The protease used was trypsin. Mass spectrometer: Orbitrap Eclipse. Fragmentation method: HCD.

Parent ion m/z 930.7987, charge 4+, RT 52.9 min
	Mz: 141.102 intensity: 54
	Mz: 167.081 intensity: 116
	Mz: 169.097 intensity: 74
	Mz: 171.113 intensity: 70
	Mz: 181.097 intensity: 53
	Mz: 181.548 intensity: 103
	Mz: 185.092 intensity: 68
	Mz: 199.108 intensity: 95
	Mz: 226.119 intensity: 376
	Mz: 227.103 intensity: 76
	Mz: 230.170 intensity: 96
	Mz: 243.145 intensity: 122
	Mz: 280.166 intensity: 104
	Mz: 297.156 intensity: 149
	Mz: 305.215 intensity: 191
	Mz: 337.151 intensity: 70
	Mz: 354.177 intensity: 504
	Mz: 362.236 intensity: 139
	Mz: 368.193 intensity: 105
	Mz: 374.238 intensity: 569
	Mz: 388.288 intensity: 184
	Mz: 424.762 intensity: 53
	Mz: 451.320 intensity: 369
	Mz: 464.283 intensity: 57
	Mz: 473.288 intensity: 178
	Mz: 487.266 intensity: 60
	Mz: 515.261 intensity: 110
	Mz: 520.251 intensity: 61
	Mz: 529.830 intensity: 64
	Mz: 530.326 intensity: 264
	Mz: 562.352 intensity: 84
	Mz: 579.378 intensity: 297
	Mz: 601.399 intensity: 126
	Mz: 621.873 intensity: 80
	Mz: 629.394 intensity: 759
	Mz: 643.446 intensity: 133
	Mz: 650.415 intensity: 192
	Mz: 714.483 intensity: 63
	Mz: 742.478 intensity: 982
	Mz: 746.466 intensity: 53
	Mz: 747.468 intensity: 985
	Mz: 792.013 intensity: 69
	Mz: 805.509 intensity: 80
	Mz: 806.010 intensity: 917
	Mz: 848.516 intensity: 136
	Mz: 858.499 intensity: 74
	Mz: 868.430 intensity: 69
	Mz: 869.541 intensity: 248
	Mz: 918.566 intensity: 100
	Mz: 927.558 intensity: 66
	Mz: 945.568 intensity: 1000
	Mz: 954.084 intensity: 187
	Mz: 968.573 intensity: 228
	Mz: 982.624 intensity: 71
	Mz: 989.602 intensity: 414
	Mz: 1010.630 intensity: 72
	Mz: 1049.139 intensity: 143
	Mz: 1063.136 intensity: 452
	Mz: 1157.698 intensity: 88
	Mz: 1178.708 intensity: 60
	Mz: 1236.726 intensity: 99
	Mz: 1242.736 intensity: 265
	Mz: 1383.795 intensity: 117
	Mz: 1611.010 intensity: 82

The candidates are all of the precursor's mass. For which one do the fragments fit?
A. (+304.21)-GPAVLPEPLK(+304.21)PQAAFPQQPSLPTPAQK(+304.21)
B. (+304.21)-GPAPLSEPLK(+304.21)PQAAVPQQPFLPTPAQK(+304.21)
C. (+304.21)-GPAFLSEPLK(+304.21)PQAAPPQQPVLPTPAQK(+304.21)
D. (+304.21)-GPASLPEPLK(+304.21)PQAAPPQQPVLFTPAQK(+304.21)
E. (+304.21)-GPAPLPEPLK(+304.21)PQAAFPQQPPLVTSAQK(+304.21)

A, that is, (+304.21)-GPAVLPEPLK(+304.21)PQAAFPQQPSLPTPAQK(+304.21). Tally of matched b and y ions: 24 for A, 12 for B, 12 for C, 9 for D and 5 for E.

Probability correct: 0.99
Fragment ions: 451.32 [y1] | 579.38 [y2] | 650.42 [y3] | 747.47 [y4] | 374.24 [y4^2] | 848.52 [y5] | 424.76 [y5^2] | 945.57 [y6] | 473.29 [y6^2] | 529.83 [y7^2] | 1242.74 [y9] | 621.87 [y9^2] | 362.24 [b1] | 530.33 [b3] | 629.39 [b4] | 742.48 [b5] | 968.57 [b7] | 1178.71 [b9] | 1611.01 [b10] | 806.01 [b10^2] | 918.57 [b12^2] | 954.08 [b13^2] | 989.60 [b14^2] | 1063.14 [b15^2] | 562.35 [y2-17] | 927.56 [y6-18] | 464.28 [y6-18^2] | 601.40 [a4] | 714.48 [a5] | 141.10 [int(PA-28)] | 167.08 [int(PS-18)] | 169.10 [int(PA)] | 171.11 [int(AV)] | 181.10 [int(PT-18)] | 185.09 [int(PS)] | 199.11 [int(PT)] | 226.12 [int(PQ)] | 227.10 [int(PE)] | 297.16 [int(PQA)] | 354.18 [int(PQQ)] | 368.19 [int(PQAA)] | 515.26 [int(PQAAF)] | 643.45 [int(PLK(+304.21))] | 869.54 [int(PEPLK(+304.21))] | 305.22 [intact tag]